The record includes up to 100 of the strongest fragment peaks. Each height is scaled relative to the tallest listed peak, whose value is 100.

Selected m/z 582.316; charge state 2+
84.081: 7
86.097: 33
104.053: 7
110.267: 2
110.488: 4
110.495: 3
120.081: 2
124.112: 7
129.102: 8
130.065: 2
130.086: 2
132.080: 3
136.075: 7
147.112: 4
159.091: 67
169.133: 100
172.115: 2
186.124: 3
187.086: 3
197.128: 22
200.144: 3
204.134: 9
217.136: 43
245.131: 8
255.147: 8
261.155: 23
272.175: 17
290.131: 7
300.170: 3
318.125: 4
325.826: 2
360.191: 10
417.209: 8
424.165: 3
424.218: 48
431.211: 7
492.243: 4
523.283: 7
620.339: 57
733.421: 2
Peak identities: y1 at 147.112, y2 at 204.134, y3 at 261.155, y4 at 424.218, y5 at 523.283, y6 at 620.339, y7 at 733.421, b2 at 245.131, b3 at 431.211, y1-H2O at 129.102, y1-NH3 at 130.086, y2-H2O at 186.124, a2 at 217.136, int. PV-CO at 169.133, int. PV at 197.128, int. WI-CO at 272.175, int. MW-CO at 290.131, int. WI at 300.170, int. MW at 318.125, int. PVY at 360.191, int. PVYG at 417.209, imm K-NH3 at 84.081, imm L/I at 86.097, imm M at 104.053, imm Y at 136.075, imm W at 159.091
Proposed sequence: LMWIPVYGGK, confident
Elemental formula: C57H86N12O12S; Calculated monoisotopic mass: 1162.6209 Da; Intensity explained: 91%; Taxon: Homo sapiens; Order not shown by the fragments: L1-M2

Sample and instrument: Sample species: Homo sapiens. Sample conditions: material: skin, inner arm (sun-protected). Digested with trypsin. The mass spectrometer was LTQ Orbitrap Velos.